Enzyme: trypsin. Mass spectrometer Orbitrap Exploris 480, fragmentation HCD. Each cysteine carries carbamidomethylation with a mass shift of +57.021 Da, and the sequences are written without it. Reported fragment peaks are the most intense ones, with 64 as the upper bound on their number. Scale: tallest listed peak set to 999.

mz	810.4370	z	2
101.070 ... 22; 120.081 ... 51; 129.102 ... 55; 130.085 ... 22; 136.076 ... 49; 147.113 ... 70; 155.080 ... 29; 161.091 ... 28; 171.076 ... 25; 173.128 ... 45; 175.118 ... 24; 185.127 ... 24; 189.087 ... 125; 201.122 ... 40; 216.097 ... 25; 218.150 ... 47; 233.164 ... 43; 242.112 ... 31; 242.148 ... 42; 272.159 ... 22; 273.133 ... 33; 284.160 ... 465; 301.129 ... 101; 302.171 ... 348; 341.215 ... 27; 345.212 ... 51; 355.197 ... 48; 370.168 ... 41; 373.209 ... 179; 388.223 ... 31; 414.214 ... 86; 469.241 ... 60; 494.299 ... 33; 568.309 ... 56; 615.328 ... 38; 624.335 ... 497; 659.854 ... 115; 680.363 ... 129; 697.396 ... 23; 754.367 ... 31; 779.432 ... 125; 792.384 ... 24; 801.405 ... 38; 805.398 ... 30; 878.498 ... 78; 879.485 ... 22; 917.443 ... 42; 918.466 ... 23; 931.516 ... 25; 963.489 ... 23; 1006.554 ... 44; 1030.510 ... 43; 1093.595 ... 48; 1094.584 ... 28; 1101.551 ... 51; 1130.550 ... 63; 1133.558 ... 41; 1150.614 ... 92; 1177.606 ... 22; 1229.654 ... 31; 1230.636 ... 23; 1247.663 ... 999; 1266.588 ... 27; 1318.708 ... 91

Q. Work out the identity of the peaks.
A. imm(Q) 101.070; y1-H2O 129.102; y1-NH3 130.085; imm(Y) 136.076; y1 147.113; internal PG 155.080; a2 161.091; b2-H2O 171.076; internal LA 185.127; b2 189.087; y2-NH3 201.122; internal SQ 216.097; y2 218.150; internal PGS 242.112; internal SLA 272.159; b3-H2O 284.160; b3 302.171; a4 345.212; b4-H2O 355.197; b4 373.209; internal PGSQV 469.241; y4 494.299; internal PGSQVV 568.309; y12-H2O^2+ 615.328; y12^2+ 624.335; y13^2+ 659.854; y6 680.363; y7 779.432; y8 878.498; y9 1006.554; y10 1093.595; y11 1150.614; y12-H2O 1229.654; y12-NH3 1230.636; y12 1247.663; y13 1318.708

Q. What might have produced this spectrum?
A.
1. TSLAPGSQVVGEYLAK	99%

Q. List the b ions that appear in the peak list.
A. b2, b3 and b4.

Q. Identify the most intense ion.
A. m/z: 1247.663 | Ion: y12 | Description: the last 12 residues (PGSQVVGEYLAK), charge 1+

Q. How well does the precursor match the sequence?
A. Taking 810.4356 as the calculated m/z, the error equals +1.7 ppm.

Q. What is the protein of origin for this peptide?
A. Aconitate hydratase (acnA, Q1MAL8, Rhizobium johnstonii), residues 469 to 484 (not unique: other genes encoding it, 9).